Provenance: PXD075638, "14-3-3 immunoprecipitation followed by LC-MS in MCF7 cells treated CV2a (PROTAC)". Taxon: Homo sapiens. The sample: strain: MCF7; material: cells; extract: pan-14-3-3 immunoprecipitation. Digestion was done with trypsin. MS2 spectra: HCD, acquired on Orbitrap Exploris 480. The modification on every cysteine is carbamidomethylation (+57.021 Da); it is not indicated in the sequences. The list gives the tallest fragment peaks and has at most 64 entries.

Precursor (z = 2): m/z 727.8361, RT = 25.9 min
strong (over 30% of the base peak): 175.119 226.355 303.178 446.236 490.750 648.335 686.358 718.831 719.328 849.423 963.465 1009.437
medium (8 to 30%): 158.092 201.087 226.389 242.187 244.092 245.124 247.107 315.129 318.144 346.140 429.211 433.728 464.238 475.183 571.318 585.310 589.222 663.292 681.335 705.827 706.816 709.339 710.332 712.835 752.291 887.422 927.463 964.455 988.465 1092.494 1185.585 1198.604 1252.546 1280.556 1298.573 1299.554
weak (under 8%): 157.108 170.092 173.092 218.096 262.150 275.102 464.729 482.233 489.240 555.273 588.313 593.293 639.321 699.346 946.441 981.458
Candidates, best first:
1. [-17.0265]-QYAENYTRPSSR, firm
Mods: cyclisation to pyroglutamate on the N-terminus
Calculated mass: 1453.6586 Da
Cleavages seen: 8 of 11
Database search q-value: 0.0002
Protein: Leucine-rich repeat flightless-interacting protein 2 (LRRFIP2, Q9Y608)
Protein positions: 299-310
Order not fixed by the main ion series: Q1-Y2, T7-R8, P9-S10
Matched peaks: y1-H2O (157.108); y1-NH3 (158.092); AE-CO internal (173.092); y1 (175.119); AE internal (201.087); EN internal (244.092); y2-NH3 (245.124); a2 (247.107); y2 (262.150); b2 (275.102); AEN internal (315.129); a3 (318.144); b3 (346.140); y4-NH3 (429.211); y7++ (433.728); y4 (446.236); b4 (475.183); y8-NH3++ (482.233); y8++ (490.750); y9++ (555.273); y5-NH3 (585.310); b5 (589.222); y6-NH3 (686.358); p-H2O++ (718.831); p-NH3++ (719.328); b6 (752.291); y7-NH3 (849.423); y8-NH3 (963.465); b8 (1009.437); b11 (1280.556)